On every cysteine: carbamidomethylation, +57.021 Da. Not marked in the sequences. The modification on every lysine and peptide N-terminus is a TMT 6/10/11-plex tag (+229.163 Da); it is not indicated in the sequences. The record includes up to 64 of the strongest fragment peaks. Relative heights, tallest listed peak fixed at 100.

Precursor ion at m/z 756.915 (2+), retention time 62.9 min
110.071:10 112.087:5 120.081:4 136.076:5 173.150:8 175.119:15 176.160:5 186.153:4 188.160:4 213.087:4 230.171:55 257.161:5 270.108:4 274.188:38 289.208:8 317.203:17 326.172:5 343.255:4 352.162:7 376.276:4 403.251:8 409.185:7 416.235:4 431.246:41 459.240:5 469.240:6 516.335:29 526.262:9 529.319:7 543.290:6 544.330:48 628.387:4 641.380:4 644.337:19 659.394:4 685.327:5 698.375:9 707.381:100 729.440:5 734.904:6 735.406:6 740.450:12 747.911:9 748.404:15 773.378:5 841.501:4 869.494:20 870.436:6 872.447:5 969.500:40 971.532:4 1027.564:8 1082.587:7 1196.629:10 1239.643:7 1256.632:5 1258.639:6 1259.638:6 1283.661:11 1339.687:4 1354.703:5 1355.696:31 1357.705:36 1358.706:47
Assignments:
| m/z | ion |
|---|---|
| 274.19 | y_2 |
| 543.29 | y_5 |
| 644.34 | y_6 |
| 773.38 | y_7 |
| 872.45 | y_8 |
| 969.50 | y_9 |
| 1082.59 | y_10 |
| 1196.63 | y_11 |
| 317.20 | b_1 |
| 431.25 | b_2 |
| 544.33 | b_3 |
| 641.38 | b_4 |
| 740.45 | b_5 |
| 869.49 | b_6 |
| 1027.56 | b_8 |
| 1239.64 | b_10 |
| 698.38 | b_11^2 |
| 257.16 | y_2-17 |
| 469.24 | y_4-17 |
| 526.26 | y_5-17 |
| 289.21 | a_1 |
| 403.25 | a_2 |
| 516.34 | a_3 |
| 841.50 | a_6 |
| 747.91 | precursor-18^2 |
| 748.40 | precursor-17^2 |
| 213.09 | int(PD) |
| 270.11 | int(GPD) |
| 326.17 | int(PVE) |
| 112.09 | imm. R-17 |
| 230.17 | intact tag |
Best hit: SNLPVETGPDRV
Confidence: almost certain, 99%
Runners-up: n/a
Mods: only the fixed ones
Elemental formula: C62[13C]4H110N17[15N]O22
Species: Synechococcus elongatus
Observed mass: 1511.815 Da
Residues the ladder does not order: P9-D10

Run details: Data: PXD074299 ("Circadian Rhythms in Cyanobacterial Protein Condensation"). Source organism: Synechococcus elongatus PCC 7942 = FACHB-805. Sample conditions: strain: PCC 7942; time: dawn; extract: soluble supernatant fraction. The proteins were cleaved with trypsin. Instrument and fragmentation method: Orbitrap Fusion Lumos, HCD.